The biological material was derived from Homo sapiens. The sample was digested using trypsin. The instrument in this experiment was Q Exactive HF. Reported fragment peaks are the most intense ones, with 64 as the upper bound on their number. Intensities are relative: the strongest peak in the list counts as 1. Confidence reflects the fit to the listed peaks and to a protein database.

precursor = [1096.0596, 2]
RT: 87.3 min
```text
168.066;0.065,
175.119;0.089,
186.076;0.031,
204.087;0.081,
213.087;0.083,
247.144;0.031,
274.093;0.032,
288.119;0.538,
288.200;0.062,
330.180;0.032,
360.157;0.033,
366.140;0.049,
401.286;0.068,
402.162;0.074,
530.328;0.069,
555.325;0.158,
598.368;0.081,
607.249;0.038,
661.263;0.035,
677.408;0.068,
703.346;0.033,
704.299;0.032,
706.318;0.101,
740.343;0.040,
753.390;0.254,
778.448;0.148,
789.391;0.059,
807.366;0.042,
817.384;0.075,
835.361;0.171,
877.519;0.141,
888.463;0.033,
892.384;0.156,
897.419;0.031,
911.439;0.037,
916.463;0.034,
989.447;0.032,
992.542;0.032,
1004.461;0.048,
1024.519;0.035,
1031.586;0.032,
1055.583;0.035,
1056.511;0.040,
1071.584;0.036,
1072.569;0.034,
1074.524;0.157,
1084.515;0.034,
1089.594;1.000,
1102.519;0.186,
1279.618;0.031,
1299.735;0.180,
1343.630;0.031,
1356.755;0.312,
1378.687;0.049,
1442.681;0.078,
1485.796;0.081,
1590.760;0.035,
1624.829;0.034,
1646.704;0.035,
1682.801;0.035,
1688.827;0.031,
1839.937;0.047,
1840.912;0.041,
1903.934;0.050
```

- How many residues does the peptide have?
  A total of 19 residues.

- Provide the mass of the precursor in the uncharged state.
  Using (m/z − 1.00728) × 2, the mass is 2190.105 Da.

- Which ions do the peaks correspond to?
  175.119 [y1 +R] | 288.200 [y2 +L] | 401.286 [y3 +L] | 530.328 [y4 +E] | 677.408 [y5 +F] | 778.448 [y6 +T] | 877.519 [y7 +V] | 992.542 [y8 +D] | 1089.594 [y9 +P] | 1299.735 [y11 +PI] | 1356.755 [y12 +G] | 1485.796 [y13 +E] | 555.325 [b5] | 706.318 [b6 +C[Trioxidation]] | 835.361 [b7 +E] | 892.384 [b8 +G] | 989.447 [b9 +P] | 1102.519 [b10 +I] | 1903.934 [b17] | 1071.584 [y9-H2O] | 1072.569 [y9-NH3] | 1084.515 [b10-H2O] | 807.366 [a7] | 1074.524 [a10] | 213.087 [internal-PD]

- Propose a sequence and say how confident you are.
  DAVLRC[Trioxidation]EGPIPDVTFELLR, probability 0.90